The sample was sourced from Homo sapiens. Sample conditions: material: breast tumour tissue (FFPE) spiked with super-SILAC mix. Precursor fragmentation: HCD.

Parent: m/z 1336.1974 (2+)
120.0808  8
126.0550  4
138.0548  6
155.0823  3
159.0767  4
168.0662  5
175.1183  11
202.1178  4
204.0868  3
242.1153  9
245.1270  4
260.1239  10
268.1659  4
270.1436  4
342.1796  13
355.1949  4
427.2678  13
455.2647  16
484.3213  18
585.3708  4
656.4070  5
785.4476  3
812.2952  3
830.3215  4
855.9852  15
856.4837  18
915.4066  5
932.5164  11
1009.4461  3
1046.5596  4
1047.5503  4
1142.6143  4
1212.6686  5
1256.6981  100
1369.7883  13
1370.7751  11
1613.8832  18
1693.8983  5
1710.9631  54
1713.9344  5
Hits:
1. (+42.01)-TLC(+57.02)SLPSC(+57.02)PPFIPLNFEATPIVR (confidence 99%)
Modified residues: acetylation on the N-terminus, carbamidomethylation on C3 and carbamidomethylation on C8; Theoretical neutral mass: 2670.3550 Da; Intensity explained: 74%; Bonds covered: 11 of 22; From protein: Elongation factor-like GTPase 1 (EFL1, Q7Z2Z2); Protein positions: 597-619; Measured neutral mass: 2670.380 Da; Stretches of unproven order: T1-C8, P10-F11, P13-L14, P20-V22
Annotation: 120.0808 (F immonium), 175.1183 (y1), 245.1270 (PF internal), 270.1436 (ATP internal), 342.1796 (PPF internal), 455.2647 (PPFI internal), 484.3213 (y4), 585.3708 (y5), 656.4070 (y6), 785.4476 (y7), 855.9852 (y15++), 856.4837 (y15++ 13C), 932.5164 (y8), 1046.5596 (y9), 1142.6143 (y10-NH3), 1256.6981 (y11), 1369.7883 (y12), 1613.8832 (y14), 1710.9631 (y15)